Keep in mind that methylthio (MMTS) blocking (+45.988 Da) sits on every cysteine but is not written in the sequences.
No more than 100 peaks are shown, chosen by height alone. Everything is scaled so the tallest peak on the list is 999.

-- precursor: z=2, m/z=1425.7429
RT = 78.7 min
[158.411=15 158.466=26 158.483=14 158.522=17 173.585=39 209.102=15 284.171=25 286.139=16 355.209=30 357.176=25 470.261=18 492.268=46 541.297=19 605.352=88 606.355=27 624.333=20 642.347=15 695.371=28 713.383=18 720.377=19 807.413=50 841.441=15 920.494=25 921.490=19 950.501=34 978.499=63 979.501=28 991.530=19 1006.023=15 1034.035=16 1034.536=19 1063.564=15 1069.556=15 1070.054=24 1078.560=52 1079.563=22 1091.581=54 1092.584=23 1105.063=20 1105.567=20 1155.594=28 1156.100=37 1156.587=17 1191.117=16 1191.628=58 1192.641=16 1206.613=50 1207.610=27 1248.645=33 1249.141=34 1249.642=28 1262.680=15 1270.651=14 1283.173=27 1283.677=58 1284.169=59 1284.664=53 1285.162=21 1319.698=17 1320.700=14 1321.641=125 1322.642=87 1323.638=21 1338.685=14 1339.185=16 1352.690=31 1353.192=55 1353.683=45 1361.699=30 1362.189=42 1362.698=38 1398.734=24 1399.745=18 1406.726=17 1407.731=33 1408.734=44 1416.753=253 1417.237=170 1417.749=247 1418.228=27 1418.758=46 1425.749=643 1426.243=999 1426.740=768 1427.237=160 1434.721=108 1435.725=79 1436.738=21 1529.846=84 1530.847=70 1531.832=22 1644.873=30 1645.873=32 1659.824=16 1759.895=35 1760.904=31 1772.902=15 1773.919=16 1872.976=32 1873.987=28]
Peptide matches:
1. IADALASAAGHLDDLPGALSALSDLHAHK, 99%
Mods: none
Chemical formula: C124H200N36O41
Calculated mass: 2849.4672 Da
Error: +1.4 ppm
Bond coverage: 22 of 28
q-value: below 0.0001
Protein match: Alpha-globin (Hbat1, A8DUV1)
Species: Mus musculus
Neutral mass: 2849.471 Da
Stretches of unproven order: I1-S7
Assigned peaks:
| m/z | ion |
|---|---|
| 209.10 | internal HA |
| 284.17 | y2+ |
| 355.21 | y3+ |
| 492.27 | y4+ |
| 605.35 | y5+ |
| 606.36 | y5+ 13C |
| 624.33 | b7-H2O+ |
| 642.35 | b7+ |
| 695.37 | b8-H2O+ |
| 713.38 | b8+ |
| 720.38 | y6+ |
| 807.41 | y7+ |
| 841.44 | b10+ |
| 920.49 | y8+ |
| 921.49 | y8+ 13C |
| 950.50 | a11+ |
| 978.50 | b11+ |
| 979.50 | b11+ 13C |
| 991.53 | y9+ |
| 1034.04 | y20++ |
| 1034.54 | y20++ 13C |
| 1069.56 | y21++ |
| 1070.05 | y21++ 13C |
| 1078.56 | y10+ |
| 1079.56 | y10+ 13C |
| 1091.58 | b12+ |
| 1092.58 | b12+ 13C |
| 1105.06 | y22++ |
| 1105.57 | y22++ 13C |
| 1206.61 | b13+ |
| 1207.61 | b13+ 13C |
| 1248.65 | b26++ |
| 1249.14 | b26++ 13C |
| 1249.64 | b26++ 13C2 |
| 1262.68 | y12+ |
| 1319.70 | y13+ |
| 1320.70 | y13+ 13C |
| 1321.64 | b14+ |
| 1322.64 | b14+ 13C |
| 1323.64 | b14+ 13C2 |
| 1352.69 | b28++ |
| 1353.19 | b28++ 13C |
| 1353.68 | b28++ 13C2 |
| 1398.73 | y14-H2O+ |
| 1399.75 | y14-H2O+ 13C |
| 1406.73 | a15+ |
| 1416.75 | y14+ |
| 1417.24 | parent-NH3++ |
| 1417.75 | parent-NH3++ 13C |
| 1425.75 | parent++ |
| 1426.24 | parent++ 13C |
| 1426.74 | parent++ 13C2 |
| 1427.24 | parent++ 13C3 |
| 1434.72 | b15+ |
| 1435.73 | b15+ 13C |
| 1436.74 | b15+ 13C2 |
| 1529.85 | y15+ |
| 1530.85 | y15+ 13C |
| 1644.87 | y16+ |
| 1645.87 | y16+ 13C |
| 1659.82 | b18+ |
| 1759.90 | y17+ |
| 1760.90 | y17+ 13C |
| 1772.90 | b19+ |
| 1773.92 | b19+ 13C |
| 1872.98 | y18+ |
| 1873.99 | y18+ 13C |

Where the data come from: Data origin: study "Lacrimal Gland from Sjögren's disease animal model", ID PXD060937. The sample originates from Mus musculus. Conditions of this sample: material: lacrimal gland; strain: BALB/c; health: healthy control; time: 38 weeks of age; extract: urea lysate, S-Trap tryptic digest. The protease used was trypsin. Instrument used: Orbitrap Fusion ETD. Fragmentation used: HCD.